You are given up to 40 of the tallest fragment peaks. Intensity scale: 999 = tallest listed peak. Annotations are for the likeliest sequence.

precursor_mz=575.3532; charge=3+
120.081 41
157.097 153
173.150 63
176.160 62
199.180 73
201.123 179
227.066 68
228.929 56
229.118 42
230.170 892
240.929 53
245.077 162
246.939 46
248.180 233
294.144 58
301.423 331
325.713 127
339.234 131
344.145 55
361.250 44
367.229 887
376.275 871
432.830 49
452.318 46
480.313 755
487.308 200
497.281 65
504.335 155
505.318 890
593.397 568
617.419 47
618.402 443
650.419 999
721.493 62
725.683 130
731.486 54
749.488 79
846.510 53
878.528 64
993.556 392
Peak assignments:
| m/z | ion |
|---|---|
| 650.419 | b4 |
| 230.170 | tag ion |
| 505.318 | y2 |
| 367.229 | b1 |
| 376.275 | y1 |
| 480.313 | b2 |
| 593.397 | b3 |
| 618.402 | y3 |
| 993.556 | b7 |
| 487.308 | y2-H2O |
| 201.123 | internal VE-CO |
| 245.077 | internal ED |
| 157.097 | internal GV |
| 339.234 | a1 |
| 325.713 | b4++ |
| 749.488 | b5 |
| 227.066 | internal ED-H2O |
| 497.281 | b7++ |
| 878.528 | b6 |
| 721.493 | a5 |
| 344.145 | internal VED |
| 731.486 | y4 |
| 846.510 | y5 |
| 452.318 | a2 |
| 229.118 | internal VE |
Match: [TMT6plex]-HLLGVEDLLQ[Deamidated]K[TMT6plex]
Est. probability: 95%
PTMs: a TMT 6/10/11-plex tag on the N-terminus, deamidation on Q10 and a TMT 6/10/11-plex tag on K11
Explained intensity: 85%
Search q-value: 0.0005
Protein match: Spectrin beta chain, non-erythrocytic 1 (Sptbn1, Q62261)
Organism: Mus musculus
Measured neutral mass: 1723.038 Da

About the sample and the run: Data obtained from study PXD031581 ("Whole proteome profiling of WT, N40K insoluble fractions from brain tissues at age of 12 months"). In terms of species, the sample is from Mus musculus. Insoluble proteome of hippocampus from 12-month-old wild-type and N40K transgenic mice (splicing-related Alzheimer's disease model) was profiled to find protein changes in insoluble fractions. Samples were TMT-multiplexed and fractionated by basic pH reverse-phase chromatography before LC-MS/MS. Recorded for this sample: run type: fraction series; material: hippocampus; time: 12 months of age; extract: RIPA-insoluble fraction (8 M urea, 2% SDS); tmt mix: wild type and N40K transgenic; fraction: 25. The digesting enzyme was trypsin. Fragment spectra were generated by HCD and measured on Q Exactive HF.